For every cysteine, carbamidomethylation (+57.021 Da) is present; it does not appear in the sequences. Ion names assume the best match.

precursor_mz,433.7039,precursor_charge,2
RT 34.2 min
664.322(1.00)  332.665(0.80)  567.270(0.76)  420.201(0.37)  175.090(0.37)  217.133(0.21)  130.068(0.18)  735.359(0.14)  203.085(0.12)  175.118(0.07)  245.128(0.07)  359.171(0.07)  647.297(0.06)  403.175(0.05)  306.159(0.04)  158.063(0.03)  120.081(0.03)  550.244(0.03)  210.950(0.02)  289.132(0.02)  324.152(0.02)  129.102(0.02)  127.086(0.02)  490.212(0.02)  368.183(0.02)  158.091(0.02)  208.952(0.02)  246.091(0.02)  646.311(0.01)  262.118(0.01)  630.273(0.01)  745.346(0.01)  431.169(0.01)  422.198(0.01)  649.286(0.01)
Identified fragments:
imm. F 120.08
y1-NH3+ 158.09
a2+ 175.09
y1+ 175.12
b2+ 203.09
int(PF-CO) 217.13
int(PF) 245.13
int(NM) 246.09
int(FN) 262.12
y2-NH3+ 289.13
y2+ 306.16
y5-NH3++ 324.15
y5++ 332.67
int(PFN) 359.17
y6++ 368.18
y3-NH3+ 403.18
y3+ 420.20
int(PFNM) 490.21
y4-NH3+ 550.24
y4+ 567.27
y5-NH3+ 647.30
y5+ 664.32
y6+ 735.36
Interpretation: MAPFNMR
Match probability: 0.99
Modified residues: none; Calculated monoisotopic mass: 865.3939 Da; Precursor neutral mass: 865.393 Da; Order not shown by the fragments: none

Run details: The sample material stems from Homo sapiens. These are HCD spectra.